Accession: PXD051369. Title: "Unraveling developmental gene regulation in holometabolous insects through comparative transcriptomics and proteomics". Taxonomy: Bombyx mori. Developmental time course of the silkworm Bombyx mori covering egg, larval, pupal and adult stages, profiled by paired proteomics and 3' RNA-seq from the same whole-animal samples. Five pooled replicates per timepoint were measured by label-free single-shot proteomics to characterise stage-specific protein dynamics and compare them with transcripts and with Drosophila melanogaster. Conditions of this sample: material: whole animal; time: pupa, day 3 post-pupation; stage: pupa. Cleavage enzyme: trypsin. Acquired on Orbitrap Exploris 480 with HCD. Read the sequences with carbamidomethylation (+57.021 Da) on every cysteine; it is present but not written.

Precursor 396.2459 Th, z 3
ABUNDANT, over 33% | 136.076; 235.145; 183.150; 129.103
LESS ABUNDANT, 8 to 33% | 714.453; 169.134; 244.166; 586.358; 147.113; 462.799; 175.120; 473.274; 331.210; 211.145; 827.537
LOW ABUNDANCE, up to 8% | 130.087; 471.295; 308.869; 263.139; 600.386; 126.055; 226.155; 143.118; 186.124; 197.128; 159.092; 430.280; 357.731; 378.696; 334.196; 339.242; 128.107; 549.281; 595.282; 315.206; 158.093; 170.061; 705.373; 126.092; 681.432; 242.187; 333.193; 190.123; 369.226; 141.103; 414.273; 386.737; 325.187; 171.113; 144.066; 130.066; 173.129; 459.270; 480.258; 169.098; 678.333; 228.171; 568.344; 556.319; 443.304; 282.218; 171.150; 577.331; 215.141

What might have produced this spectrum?
YVPIKIGTAPK
Certainty: very high

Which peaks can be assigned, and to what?
y1-H2O (129.103) | y1-NH3 (130.087) | immonium Y (136.076) | int. AP-CO (141.103) | int. IG-CO (143.118) | y1 (147.113) | int. AP (169.098) | int. VP-CO (169.134) | int. IG (171.113) | int. PI-CO (183.150) | int. VP (197.128) | int. PI (211.145) | y2-H2O (226.155) | a2 (235.145) | int. IK (242.187) | y2 (244.166) | b2 (263.139) | y9+++ (308.869) | y3 (315.206) | int. PIK (339.242) | b6++ (357.731) | y8++ (414.273) | y9++ (462.799) | b4 (473.274) | y6-H2O (568.344) | y6 (586.358) | b6 (714.453) | y8 (827.537)